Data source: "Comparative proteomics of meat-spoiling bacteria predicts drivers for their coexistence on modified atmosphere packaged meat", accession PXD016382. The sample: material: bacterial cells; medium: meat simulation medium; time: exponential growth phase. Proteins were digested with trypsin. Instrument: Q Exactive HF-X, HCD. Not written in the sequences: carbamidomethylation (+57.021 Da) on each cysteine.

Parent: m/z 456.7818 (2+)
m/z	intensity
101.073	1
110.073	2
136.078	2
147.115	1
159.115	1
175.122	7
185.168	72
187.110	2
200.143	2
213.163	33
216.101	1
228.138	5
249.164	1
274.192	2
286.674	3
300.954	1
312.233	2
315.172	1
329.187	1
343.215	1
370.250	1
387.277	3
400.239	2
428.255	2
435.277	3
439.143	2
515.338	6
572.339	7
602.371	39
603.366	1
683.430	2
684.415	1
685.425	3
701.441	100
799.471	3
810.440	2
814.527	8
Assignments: 175.122 [y1]; 572.339 [y4]; 228.138 [b2]; 685.425 [y5]; 435.277 [y3]; 286.674 [y4(2+)]; 799.471 [y6]; 400.239 [y6(2+)]; 110.073 [Imm-H]; 200.143 [a2]; 343.215 [y5(2+)]
Possible identities:
- INIHFIR 0.90
PTMs: none
Elemental formula: C43H69N13O9
Theoretical neutral mass: 911.5341 Da
Error: +16.3 ppm
Explained intensity: 12%
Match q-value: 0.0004
Measured neutral mass: 911.549 Da
Stretches of unproven order: F5-I6
Apparently also in the isolation window: VIVSQLVR (2+, m/z 457.30): 213.163 [b2]; 274.192 [y2]; 312.233 [b3]; 387.277 [y3]; 515.338 [y4]; 602.371 [y5]; 701.441 [y6]; 814.527 [y7]